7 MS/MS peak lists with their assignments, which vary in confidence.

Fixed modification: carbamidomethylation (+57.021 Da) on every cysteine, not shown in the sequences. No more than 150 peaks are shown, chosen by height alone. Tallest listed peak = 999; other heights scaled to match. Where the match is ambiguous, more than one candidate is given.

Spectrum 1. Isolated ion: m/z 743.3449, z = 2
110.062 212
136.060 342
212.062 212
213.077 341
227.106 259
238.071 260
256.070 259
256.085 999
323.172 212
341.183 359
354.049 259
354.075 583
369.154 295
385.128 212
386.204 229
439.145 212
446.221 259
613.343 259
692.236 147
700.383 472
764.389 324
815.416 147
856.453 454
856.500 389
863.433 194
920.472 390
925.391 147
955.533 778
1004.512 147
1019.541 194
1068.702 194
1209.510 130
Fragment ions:
- b3+, 354.075
- y7-CH4SO+, 613.343
- y9+, 863.433
- y10+, 920.472
- y11-CH4SO+, 955.533
- y11+, 1019.541
Best candidate: S(+79.97)GEIVGVSGLM(+15.99)GAGR
Probability: 90%
Lower-ranked matches: none
Elemental formula: C57H101N18O24PS
Theoretical neutral mass: 1484.6694 Da
Mass error: +3.9 ppm
Explained intensity: 24%
Protein: Ribose import ATP-binding protein RbsA (rbsA, P36947)
Species: Bacillus subtilis
Residues whose order the peaks leave open: S1-E3, V7-R15

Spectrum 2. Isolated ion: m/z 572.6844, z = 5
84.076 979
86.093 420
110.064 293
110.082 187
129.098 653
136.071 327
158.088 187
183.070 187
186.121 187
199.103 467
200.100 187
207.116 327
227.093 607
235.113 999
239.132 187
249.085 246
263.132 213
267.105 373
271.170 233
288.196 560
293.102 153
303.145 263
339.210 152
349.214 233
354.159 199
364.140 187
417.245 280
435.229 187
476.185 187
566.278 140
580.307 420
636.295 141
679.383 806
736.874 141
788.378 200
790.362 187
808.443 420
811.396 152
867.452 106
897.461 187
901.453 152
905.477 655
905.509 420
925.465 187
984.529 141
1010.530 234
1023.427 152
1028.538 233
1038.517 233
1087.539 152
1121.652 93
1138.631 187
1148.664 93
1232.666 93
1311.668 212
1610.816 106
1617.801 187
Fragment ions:
- b3-NH3+, 339.210
- y3+, 417.245
- y4+, 580.307
- y5+, 679.383
- y7+, 905.477
- y10+, 1232.666
Best candidate: KLNVY(+79.97)RGSEHPHEAQKPEVYELR
Probability: 50%
Lower-ranked matches: KLNVYRGS(+79.97)EHPHEAQKPEVYELR (10%)

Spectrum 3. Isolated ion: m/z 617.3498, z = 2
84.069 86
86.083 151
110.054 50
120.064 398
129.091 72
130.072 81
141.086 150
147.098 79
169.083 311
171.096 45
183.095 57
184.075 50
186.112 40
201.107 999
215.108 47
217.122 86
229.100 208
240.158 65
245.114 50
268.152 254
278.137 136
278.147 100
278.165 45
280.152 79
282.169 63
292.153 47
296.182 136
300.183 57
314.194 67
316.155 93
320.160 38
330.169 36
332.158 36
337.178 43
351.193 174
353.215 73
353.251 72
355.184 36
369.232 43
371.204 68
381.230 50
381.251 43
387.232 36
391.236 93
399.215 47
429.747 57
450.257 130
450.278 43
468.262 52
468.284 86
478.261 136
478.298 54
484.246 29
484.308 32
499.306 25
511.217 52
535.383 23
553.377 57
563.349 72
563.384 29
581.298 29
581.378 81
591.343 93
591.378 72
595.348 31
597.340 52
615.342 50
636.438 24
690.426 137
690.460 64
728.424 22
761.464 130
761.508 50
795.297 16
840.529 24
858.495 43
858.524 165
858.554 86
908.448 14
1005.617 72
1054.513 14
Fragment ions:
- y5++, 296.182
- y7++, 381.230
- y3+, 391.236
- y4+, 478.261
- y5+, 591.343
- y6+, 690.426
- y7+, 761.464
- y8+, 858.524
Best candidate: DIFPAVLSLMK
Probability: 90%
Lower-ranked matches: none
Elemental formula: C58H96N12O15S
Theoretical neutral mass: 1232.6839 Da
Mass error: +0.9 ppm
Explained intensity: 13%
Protein: (R,R)-butanediol dehydrogenase (bdhA, O34788)
Species: Bacillus subtilis
Residues whose order the peaks leave open: D1-F3, L9-K11

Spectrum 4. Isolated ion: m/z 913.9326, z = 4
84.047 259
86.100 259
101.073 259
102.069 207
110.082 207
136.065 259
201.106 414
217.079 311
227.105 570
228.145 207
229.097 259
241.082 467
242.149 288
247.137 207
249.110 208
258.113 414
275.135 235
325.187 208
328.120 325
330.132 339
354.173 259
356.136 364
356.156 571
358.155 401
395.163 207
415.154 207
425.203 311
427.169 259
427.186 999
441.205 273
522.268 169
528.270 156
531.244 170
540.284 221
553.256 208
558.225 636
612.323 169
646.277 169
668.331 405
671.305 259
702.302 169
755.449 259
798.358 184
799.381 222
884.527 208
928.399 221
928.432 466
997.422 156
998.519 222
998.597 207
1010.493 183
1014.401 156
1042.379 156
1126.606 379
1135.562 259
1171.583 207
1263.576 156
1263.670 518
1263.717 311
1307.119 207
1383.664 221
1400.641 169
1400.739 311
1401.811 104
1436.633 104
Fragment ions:
- a2+, 201.106
- b2+, 229.097
- internal-EEA, 330.132
- internal-PEEA, 427.186
- b5+, 558.225
- b6+, 671.305
- y6+, 755.449
- b7+, 799.381
- b8+, 928.399
- y8+, 998.519
- y9+, 1126.606
- y10+, 1263.670
- y11-NH3+, 1383.664
- y11+, 1400.739
Best candidate: MPEEAIQEIAVSSSEEQEQHHHQNEVQQRPK
Probability: 90%
Lower-ranked matches: none
Elemental formula: C151H238N48O56S
Theoretical neutral mass: 3651.6972 Da
Mass error: +1.1 ppm
Explained intensity: 29%
Protein: Cell division protein FtsA (ftsA, P28264)
Species: Bacillus subtilis
Residues whose order the peaks leave open: M1-P2, E3-A5, I9-H20, N24-E25, V26-K31

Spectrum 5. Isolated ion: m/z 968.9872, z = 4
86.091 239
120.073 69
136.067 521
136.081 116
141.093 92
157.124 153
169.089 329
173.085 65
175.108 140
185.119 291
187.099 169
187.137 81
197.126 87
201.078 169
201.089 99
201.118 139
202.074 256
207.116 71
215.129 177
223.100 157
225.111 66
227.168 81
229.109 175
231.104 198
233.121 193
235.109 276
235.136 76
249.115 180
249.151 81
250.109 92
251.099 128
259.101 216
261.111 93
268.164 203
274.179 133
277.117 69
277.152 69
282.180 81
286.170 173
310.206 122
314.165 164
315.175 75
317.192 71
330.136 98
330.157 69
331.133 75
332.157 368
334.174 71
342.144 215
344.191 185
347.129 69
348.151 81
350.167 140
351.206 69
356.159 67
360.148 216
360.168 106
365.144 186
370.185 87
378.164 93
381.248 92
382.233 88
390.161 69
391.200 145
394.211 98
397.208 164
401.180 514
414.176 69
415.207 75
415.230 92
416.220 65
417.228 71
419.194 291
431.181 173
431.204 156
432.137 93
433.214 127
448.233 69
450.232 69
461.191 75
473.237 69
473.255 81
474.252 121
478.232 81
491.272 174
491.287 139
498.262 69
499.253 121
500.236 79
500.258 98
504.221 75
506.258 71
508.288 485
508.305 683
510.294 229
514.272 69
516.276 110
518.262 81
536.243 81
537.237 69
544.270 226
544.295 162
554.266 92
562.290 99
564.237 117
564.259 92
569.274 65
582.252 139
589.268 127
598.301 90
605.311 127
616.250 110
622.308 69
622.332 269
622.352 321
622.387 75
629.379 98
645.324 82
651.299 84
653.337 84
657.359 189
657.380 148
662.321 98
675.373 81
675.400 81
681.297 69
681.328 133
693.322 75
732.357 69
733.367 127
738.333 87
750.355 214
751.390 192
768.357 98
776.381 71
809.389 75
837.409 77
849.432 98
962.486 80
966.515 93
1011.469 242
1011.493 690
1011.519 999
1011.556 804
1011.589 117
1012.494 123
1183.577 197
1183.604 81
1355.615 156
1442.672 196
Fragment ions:
- y4-NH3+, 491.272
- y8++, 506.258
- y4+, 508.305
- b5-H2O+, 544.270
- b5+, 562.290
- y5-NH3+, 605.311
- y5+, 622.352
- b6-H2O+, 657.359
- b6+, 675.373
- y6-H2O+, 733.367
- y6+, 751.390
- y8+, 1011.493
- y10+, 1183.577
- y12+, 1355.615
Best candidate: LAEFTIPAYSYVSVVELSNYLASGDGDPYENPHVR
Probability: 60%
Lower-ranked matches: none

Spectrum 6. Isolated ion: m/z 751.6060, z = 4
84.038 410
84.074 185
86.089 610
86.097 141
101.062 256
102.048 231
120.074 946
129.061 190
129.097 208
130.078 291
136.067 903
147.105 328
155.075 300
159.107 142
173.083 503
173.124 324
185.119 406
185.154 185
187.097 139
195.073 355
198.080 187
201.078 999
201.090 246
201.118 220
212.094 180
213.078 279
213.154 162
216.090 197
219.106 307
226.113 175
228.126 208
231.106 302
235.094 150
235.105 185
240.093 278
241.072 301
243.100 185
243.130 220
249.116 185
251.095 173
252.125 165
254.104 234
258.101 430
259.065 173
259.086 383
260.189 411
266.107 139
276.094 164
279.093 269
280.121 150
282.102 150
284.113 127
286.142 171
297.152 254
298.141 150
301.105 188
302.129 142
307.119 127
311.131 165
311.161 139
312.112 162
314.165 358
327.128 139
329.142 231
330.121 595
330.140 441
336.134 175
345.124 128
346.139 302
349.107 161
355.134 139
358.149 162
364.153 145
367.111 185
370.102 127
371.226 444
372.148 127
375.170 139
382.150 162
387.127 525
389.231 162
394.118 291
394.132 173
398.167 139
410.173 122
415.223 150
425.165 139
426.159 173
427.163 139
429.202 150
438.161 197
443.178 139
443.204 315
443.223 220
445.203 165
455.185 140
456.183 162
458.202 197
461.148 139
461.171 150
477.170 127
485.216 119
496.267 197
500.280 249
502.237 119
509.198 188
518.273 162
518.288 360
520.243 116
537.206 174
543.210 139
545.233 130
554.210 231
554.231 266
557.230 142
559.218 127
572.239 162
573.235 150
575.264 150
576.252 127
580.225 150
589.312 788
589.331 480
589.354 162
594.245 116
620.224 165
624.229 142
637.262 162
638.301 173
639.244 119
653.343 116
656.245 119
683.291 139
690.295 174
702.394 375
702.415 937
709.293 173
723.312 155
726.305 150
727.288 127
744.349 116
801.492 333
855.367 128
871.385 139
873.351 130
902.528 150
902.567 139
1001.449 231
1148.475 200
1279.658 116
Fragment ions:
- L/I immonium, 86.097
- b2+, 201.090
- b4-H2O+, 311.131
- b4+, 329.142
- y3-H2O+, 371.226
- b5-NH3+, 426.159
- y4-H2O+, 500.280
- y4+, 518.288
- b6-H2O+, 554.210
- b6+, 572.239
- y5+, 589.312
- y6+, 702.394
- b8-H2O+, 726.305
- b8-NH3+, 727.288
- y7+, 801.492
- b9-H2O+, 855.367
- y8+, 902.528
- b10+, 1001.449
- b11+, 1148.475
- y11+, 1279.658
Best candidate: EAAGNETAEQM(+15.99)VQSVYDDFTVIAEELK
Probability: 90%
Lower-ranked matches: none
Elemental formula: C128H199N31O50S
Theoretical neutral mass: 3002.3703 Da
Mass error: +8.2 ppm
Explained intensity: 14%
Protein: General stress protein 20U (dps, P80879)
Species: Bacillus subtilis
Residues whose order the peaks leave open: E1-A2, A3-G4, N5-E6, T7-Q10, V12-Y16, D17-F19, E24-K27

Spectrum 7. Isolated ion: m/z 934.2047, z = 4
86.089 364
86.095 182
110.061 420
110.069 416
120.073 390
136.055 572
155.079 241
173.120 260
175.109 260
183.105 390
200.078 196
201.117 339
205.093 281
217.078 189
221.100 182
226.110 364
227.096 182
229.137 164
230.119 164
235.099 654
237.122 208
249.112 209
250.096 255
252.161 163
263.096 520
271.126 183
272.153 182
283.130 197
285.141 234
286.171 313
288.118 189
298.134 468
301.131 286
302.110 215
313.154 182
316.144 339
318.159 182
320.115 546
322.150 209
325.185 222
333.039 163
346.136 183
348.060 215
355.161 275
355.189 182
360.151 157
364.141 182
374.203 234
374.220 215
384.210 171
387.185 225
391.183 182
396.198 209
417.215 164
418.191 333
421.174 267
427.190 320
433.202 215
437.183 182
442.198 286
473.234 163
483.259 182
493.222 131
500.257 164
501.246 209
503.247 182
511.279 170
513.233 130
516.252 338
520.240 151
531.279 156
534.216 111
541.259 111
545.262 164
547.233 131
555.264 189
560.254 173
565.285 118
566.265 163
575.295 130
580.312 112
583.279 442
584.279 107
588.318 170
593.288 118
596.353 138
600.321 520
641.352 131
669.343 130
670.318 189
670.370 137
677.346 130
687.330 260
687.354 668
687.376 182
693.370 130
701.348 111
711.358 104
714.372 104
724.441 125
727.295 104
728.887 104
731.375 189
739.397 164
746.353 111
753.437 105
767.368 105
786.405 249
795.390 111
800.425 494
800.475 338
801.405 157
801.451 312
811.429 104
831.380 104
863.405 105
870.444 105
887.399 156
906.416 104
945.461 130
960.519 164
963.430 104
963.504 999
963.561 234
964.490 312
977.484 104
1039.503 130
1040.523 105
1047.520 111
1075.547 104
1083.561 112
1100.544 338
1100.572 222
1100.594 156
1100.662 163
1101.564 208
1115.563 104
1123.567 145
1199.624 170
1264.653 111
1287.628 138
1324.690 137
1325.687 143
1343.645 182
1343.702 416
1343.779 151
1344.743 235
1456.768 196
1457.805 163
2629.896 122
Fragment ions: none
Best candidate: unknown

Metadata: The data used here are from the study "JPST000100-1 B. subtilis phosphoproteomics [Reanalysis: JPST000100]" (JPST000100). organism=Bacillus subtilis. Digested with trypsin. Mass spectrometer: TripleTOF 5600.